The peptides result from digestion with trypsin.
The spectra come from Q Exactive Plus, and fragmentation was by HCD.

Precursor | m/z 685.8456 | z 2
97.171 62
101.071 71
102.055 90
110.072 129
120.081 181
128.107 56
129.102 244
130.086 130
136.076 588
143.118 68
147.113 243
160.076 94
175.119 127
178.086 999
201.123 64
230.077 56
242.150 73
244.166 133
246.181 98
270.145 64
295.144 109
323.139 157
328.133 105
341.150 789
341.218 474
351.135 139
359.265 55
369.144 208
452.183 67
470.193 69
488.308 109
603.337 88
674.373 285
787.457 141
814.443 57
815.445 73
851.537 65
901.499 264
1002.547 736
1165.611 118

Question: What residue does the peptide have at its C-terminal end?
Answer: Lysine (K).

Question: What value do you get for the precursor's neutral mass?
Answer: With 1.00728 as the proton mass, (m/z − 1.00728) × 2 = 1369.677 Da.

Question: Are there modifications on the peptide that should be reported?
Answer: Yes: acetylation on the N-terminus.

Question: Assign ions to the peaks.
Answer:
- 102.055: Imm-E
- 129.102: y1-H2O
- 130.086: y1-NH3
- 136.076: Imm-Y
- 147.113: y1
- 178.086: a1
- 246.181: y2
- 341.150: a2
- 351.135: b2-H2O
- 359.265: y3
- 369.144: b2
- 452.183: b3-H2O
- 470.193: b3
- 488.308: y4
- 603.337: y5
- 674.373: y6
- 787.457: y7
- 901.499: y8
- 1002.547: y9
- 1165.611: y10

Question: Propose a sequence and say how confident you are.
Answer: [Acetyl]-YYTNLADELVK, probability 85%

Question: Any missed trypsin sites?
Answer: No site was missed.

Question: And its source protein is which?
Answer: Pyruvate carboxylase (Pcb, Q0E9E2), residues 741 to 751 (shared; other genes: 1).

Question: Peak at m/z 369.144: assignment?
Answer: m/z 369.144 corresponds to b2, i.e. the first 2 residues (YY), charge 1+.